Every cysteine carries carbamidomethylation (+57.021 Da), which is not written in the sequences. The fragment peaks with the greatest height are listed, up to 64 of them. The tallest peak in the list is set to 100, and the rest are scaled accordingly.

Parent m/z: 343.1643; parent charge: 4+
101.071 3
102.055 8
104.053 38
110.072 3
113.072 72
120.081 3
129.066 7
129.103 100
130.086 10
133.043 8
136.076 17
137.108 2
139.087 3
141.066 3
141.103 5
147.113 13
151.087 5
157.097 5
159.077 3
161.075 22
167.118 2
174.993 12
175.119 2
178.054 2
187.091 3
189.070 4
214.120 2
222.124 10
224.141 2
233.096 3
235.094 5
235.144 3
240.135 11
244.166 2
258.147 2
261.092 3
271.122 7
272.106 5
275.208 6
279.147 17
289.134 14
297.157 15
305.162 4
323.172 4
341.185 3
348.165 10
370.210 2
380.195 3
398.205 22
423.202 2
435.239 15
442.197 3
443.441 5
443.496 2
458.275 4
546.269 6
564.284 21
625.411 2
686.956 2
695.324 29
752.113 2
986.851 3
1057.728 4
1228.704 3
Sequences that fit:
- EKTGAGMMECKK | 99%
Mods: only the fixed ones | Theoretical neutral mass: 1368.6200 Da | Precursor error: +5.9 ppm | Cleavages seen: 7 of 11 | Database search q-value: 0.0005 | Order taken from the database: E1-K2, T3-A5, G6-M7
Peak assignments:
147.113: y1
275.208: y2
435.239: y3
564.284: y4
695.324: y5
348.165: y5++
442.197: y7++
258.147: b2
129.103: y1-H2O
130.086: y1-NH3
546.269: y4-H2O
240.135: b2-H2O
341.185: b3-H2O
398.205: b4-H2O
102.055: a1
104.053: imm M
133.043: imm C(cam)

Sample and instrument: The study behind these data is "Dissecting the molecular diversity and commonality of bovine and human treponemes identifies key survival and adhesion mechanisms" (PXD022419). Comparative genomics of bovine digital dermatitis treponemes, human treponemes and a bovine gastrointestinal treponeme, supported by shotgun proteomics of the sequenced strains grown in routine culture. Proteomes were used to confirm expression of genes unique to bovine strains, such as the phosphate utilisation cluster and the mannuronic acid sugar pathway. Recorded for this sample: material: cell pellet. Protease for the digest: trypsin. These spectra were measured on Q Exactive.